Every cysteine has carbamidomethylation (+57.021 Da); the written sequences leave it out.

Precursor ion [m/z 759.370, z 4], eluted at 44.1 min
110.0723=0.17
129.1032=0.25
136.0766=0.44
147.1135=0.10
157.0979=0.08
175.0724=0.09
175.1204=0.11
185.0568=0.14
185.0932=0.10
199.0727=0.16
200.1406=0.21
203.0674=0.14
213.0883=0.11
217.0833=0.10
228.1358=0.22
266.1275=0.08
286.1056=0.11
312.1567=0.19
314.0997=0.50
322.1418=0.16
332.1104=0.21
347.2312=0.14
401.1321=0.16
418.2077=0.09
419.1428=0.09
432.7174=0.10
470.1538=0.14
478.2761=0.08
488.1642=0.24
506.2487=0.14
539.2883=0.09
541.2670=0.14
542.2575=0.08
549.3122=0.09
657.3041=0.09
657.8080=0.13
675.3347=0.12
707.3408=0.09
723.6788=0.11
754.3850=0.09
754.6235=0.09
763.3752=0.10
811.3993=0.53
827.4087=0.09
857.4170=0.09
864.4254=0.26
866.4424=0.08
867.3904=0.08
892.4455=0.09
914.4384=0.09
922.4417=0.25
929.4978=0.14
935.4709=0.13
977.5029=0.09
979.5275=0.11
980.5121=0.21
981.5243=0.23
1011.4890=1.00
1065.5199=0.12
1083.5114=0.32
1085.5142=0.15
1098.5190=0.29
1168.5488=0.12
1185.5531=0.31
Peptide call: NLLHADSNGYTNLPDVVQPSHSPTENSK
Confidence: strong
Mods: none; Chemical formula: C129H200N38O47; Theoretical neutral mass: 3033.4428 Da; Matched intensity: 35%; Backbone bonds with an ion: 9 of 27; Organism: Homo sapiens; Observed mass: 3033.451 Da; Order not shown by the fragments: N1-L2, L3-H4, D6-G9, T11-L13, P14-Q18, P19-S22, P23-S27
Labelled peaks:
110.0723,imm H
129.1032,y1-H2O
136.0766,imm Y
147.1135,y1
200.1406,a2
228.1358,b2
312.1567,PDV internal
322.1418,GYT internal
478.2761,b4
539.2883,PDVVQ internal
541.2670,y15 3+
542.2575,y10 2+
549.3122,b5
675.3347,y6
707.3408,b13 2+
811.3993,y15 2+
922.4417,b9
1083.5114,y10
1085.5142,b10
1168.5488,b11-H2O

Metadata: The sample was prepared from Homo sapiens. Digested with trypsin. Peptide fragmentation: HCD.